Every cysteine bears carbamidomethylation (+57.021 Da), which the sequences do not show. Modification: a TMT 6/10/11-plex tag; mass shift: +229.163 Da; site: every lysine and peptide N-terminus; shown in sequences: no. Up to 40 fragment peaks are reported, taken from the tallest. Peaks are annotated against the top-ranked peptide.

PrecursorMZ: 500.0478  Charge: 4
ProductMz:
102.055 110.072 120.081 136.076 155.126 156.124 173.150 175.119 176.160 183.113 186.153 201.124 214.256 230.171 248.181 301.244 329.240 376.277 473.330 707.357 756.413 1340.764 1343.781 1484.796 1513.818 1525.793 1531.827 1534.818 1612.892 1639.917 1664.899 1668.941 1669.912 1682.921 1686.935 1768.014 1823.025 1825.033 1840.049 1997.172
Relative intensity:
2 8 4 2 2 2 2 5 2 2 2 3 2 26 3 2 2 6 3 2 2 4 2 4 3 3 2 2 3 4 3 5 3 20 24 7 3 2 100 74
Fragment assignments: immonium E at 102.06, cleaved tag at 230.17, a1 at 301.24, b1 at 329.24, y1 at 376.28, y7 at 1668.94, precursor at 1997.17
Putative peptide: VCEKCEKK
Match probability: 0.90
Calculated mass: 1996.1621 Da
Mass error: +0.0 ppm
Explained intensity: 34%
Bonds covered: 2 of 7
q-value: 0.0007
Protein match: Cysteine-rich PDZ-binding protein (CRIPT, Q9P021)
Location: 2-9
Organism: Homo sapiens
Order not shown by the fragments: C2-K7

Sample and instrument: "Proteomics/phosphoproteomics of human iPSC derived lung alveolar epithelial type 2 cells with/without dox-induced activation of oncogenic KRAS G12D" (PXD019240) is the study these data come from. The sample material stems from Homo sapiens. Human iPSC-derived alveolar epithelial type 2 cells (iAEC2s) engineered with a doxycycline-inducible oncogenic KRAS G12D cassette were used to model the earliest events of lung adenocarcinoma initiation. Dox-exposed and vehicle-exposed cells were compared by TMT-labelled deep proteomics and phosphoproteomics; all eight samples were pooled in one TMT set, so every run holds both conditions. Recorded for this sample: strain: iPSC line with NKX2-1 GFP and SFTPC tdTomato reporters; material: iPSC-derived alveolar epithelial type 2 cells; genotype: doxycycline-inducible KRAS G12D in AAVS1; extract: whole proteome; tmt mix: doxycycline vs vehicle. Digestion was done with trypsin. The mass spectrometer was Q Exactive HF-X. Where isotope peaks gave a fragment's charge, it was converted to its singly charged m/z.